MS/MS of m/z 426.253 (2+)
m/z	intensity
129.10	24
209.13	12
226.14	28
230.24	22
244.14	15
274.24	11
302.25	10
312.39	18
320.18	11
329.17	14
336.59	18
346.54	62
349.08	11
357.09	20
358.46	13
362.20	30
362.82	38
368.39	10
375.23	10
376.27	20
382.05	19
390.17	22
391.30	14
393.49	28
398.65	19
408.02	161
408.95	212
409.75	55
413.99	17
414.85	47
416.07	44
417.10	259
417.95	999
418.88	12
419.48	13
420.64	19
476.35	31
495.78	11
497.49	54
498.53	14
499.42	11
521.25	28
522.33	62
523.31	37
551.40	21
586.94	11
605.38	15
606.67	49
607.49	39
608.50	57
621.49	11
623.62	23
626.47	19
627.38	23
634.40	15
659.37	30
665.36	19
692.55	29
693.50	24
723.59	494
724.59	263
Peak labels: {"p-H2O 2+": 417.10, "y5": 497.49, "y5 isotope": 498.53, "b5": 551.40, "y7": 723.59, "y7 isotope": 724.59}
Proposed sequence: KPEPVGPK, probable
Elemental formula: C39H66N10O11
Explained intensity: 30%
Bonds covered: 3 of 7
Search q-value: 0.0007
Source protein: Photosystem I reaction center subunit IV (SELMODRAFT_49753, D8S8J0)
Location: 10-17
Neutral mass: 850.491 Da

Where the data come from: The specimen is from Selaginella moellendorffii. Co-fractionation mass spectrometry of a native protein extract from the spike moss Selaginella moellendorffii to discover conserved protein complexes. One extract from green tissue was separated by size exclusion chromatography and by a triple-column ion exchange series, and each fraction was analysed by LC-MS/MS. Sample details: run type: fraction series; material: green tissue; extract: native protein extract, size exclusion chromatography; fraction: SEC fraction 26. The proteins underwent trypsin digestion. Which instrument? Orbitrap Fusion Lumos. The fragment scans are low resolution (about ±0.5 m/z).